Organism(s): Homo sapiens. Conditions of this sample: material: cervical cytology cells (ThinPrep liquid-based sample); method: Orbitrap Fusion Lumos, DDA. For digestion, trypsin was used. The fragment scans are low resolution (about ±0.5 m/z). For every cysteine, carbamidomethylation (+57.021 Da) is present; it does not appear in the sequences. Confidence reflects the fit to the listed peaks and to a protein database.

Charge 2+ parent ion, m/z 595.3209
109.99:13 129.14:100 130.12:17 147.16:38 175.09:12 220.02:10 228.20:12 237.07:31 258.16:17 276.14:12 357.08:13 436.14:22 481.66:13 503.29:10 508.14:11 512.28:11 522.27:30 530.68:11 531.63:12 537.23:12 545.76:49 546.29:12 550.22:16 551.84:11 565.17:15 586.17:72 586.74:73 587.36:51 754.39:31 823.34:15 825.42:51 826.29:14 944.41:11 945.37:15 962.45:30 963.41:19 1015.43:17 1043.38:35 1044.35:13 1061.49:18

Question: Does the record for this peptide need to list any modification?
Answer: No modification to report.

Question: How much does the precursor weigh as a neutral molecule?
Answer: (m/z − 1.00728) × 2 = 1188.627 Da.

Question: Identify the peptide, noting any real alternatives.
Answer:
#1 VKQRLECEK (confidence 0.99)

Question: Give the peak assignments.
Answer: y1-H2O (129.14); y1 (147.16); b2 (228.20); y2-H2O (258.16); y2 (276.14); y3 (436.14); y7^2+ (481.66); b4 (512.28); b8^2+ (522.27); y8^2+ (545.76); y4 (565.17); parent-H2O^2+ (586.74); b6 (754.39); y7-H2O (944.41); y7-NH3 (945.37); y7 (962.45); y7 isotope (963.41); b8 (1043.38); b8 isotope (1044.35)

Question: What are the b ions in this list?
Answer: b2, b4, b6 and b8.

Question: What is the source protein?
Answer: Desmoplakin (DSP, P15924), residues 1849 to 1857.

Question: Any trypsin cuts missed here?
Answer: 2 found, after K2 and R4.

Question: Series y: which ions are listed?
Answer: y1, y2, y3, y4, y7 and y8.